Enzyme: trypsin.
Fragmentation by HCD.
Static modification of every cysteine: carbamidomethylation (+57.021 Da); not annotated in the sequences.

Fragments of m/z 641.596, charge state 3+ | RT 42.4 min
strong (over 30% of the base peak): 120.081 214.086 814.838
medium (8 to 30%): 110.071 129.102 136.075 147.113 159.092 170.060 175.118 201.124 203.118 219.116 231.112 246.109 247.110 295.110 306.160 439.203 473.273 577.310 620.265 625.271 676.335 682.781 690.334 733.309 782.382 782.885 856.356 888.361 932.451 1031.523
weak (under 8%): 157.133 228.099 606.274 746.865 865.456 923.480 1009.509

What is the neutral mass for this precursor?
1921.766 Da; that is (m/z − 1.00728) times 3.

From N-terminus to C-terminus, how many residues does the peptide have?
Residues: 15.

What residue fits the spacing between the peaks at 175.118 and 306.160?
Spacing 131.042 -> methionine (M), residue mass 131.040.

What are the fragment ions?
immonium F: 120.08
immonium Y: 136.08
immonium W: 159.09
y_1: 175.12
b_2-CH4SO: 231.11
b_2: 295.11
y_2: 306.16
y_7²⁺: 439.20
y_5: 606.27
prec-CH4SO³⁺: 620.27
y_10²⁺: 625.27
y_11²⁺: 682.78
y_12²⁺: 733.31
y_13²⁺: 814.84
y_14-CH4SO²⁺: 856.36
y_14²⁺: 888.36

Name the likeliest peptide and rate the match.
FM(+15.99)YTDWADRDNGEMR - 99%

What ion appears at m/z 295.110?
The peak at m/z 295.110 belongs to b_2, i.e. the first 2 residues (FM), charge 1+.

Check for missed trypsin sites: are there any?
1 missed: after R9.